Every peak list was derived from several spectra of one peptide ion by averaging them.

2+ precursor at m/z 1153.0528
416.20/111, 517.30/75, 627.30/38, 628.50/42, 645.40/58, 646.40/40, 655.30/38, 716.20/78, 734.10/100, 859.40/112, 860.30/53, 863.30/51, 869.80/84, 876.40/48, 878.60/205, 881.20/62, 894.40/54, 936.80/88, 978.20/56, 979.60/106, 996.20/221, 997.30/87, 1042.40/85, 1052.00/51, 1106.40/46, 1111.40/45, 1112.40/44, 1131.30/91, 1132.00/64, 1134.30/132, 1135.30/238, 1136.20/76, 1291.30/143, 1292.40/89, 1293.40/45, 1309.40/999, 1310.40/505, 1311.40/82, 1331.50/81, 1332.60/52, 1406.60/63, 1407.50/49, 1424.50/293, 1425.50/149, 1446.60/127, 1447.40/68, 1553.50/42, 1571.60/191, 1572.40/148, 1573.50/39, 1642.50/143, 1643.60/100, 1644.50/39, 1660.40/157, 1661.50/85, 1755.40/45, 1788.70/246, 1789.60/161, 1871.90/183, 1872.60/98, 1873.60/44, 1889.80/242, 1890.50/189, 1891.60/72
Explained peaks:
416.20  y4
517.30  y5 +T
859.40  y8 +TLQ
1111.40  y10 +HD
1309.40  y12 +PT
655.30  y12^2
1424.50  y13 +D
1571.60  y14 +F
1642.50  y15 +A
878.60  y16^2 +L
979.60  y18^2 +SD
734.10  b7
881.20  b8 +F
996.20  b9 +D
1331.50  b12 +PTH
1446.60  b13 +D
1660.40  b15 +TL
1788.70  b16 +Q
1889.80  b17 +T
627.30  y6-H2O
1406.60  y13-H2O
1553.50  y14-H2O
716.20  b7-H2O
863.30  b8-H2O
978.20  b9-H2O
1871.90  b17-H2O
1872.60  b17-NH3
860.30  y8 M+1
997.30  b9 M+1
1310.40  y12 M+1
1332.60  b12 M+1
1425.50  y13 M+1
1447.40  b13 M+1
1572.40  y14 M+1
1643.60  y15 M+1
1661.50  b15 M+1
1789.60  b16 M+1
1873.60  b17-NH3 M+1
Call: IFSSDLAFDPTHDTLQTPDGK
Match probability: 99%
Elemental formula: C102H153N25O36 | Matched intensity: 73%

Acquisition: The sample material stems from Schizosaccharomyces pombe. Fragmented using CID. Fragment m/z values are accurate only to about 0.5.